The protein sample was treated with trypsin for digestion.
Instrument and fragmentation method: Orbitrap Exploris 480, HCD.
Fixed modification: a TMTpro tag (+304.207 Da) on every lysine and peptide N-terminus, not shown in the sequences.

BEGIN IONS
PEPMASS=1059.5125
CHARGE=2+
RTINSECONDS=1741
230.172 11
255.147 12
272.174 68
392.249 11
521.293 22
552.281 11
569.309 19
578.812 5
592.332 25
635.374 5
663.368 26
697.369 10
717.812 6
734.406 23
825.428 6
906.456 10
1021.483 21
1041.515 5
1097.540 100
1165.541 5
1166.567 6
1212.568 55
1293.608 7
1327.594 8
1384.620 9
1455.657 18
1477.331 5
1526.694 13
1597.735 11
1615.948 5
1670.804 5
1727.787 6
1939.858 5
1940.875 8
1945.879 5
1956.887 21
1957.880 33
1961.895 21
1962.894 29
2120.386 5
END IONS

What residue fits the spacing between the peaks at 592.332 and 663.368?
The two peaks differ by 71.036; this matches alanine (A), residue mass 71.037.

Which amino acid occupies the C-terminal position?
It is arginine (R).

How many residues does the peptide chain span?
It contains 18 residues.

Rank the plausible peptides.
1) SEAAAGDDGSQQQPAEPR (confidence 99%)

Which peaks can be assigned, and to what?
1097.540: y10+
272.174: y2+
1212.568: y11+
663.368: b4+
592.332: b3+
734.406: b5+
521.293: b2+
1021.483: b8+
569.309: y5+
1455.657: y14+
1526.694: y15+
255.147: y2-NH3+
552.281: y5-NH3+
392.249: b1+
1597.735: y16+
906.456: b7+
697.369: y6+
1384.620: y13+
1327.594: y12+
1293.608: b11+
825.428: y7+
1165.541: b10+
635.374: a4+

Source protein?
Myelin expression factor 2 (Myef2, Q8C854), residues 7 to 24.

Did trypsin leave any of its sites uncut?
There are none.

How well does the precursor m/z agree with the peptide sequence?
The error is +7.5 ppm, given a calculated m/z of 1059.5046.

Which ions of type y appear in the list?
y2, y5, y6, y7, y10, y11, y12, y13, y14, y15 and y16.